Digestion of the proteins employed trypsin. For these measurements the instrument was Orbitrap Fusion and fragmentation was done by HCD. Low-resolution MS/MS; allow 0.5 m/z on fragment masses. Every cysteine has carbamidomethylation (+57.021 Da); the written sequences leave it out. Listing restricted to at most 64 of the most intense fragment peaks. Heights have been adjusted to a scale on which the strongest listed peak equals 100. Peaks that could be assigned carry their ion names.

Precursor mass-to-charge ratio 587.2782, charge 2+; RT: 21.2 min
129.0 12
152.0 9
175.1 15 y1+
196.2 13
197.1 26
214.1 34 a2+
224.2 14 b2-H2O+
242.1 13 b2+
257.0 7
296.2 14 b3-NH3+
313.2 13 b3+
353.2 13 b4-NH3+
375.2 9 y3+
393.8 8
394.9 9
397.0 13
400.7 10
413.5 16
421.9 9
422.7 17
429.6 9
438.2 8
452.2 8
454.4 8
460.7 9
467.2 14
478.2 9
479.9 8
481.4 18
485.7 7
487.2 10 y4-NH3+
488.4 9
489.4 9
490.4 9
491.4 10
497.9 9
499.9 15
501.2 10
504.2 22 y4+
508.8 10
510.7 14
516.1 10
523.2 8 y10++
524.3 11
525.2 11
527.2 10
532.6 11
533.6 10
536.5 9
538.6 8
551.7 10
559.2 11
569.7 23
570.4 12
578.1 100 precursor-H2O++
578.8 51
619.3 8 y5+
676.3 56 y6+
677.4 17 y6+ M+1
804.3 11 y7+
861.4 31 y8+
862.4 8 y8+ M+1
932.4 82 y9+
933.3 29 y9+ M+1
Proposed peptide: QLAGQGDEAER
ID confidence: firm
Next best: none close
Modified residues: none; Elemental formula: C46H76N16O20; Monoisotopic mass: 1172.5422 Da; Error: -0.3 ppm; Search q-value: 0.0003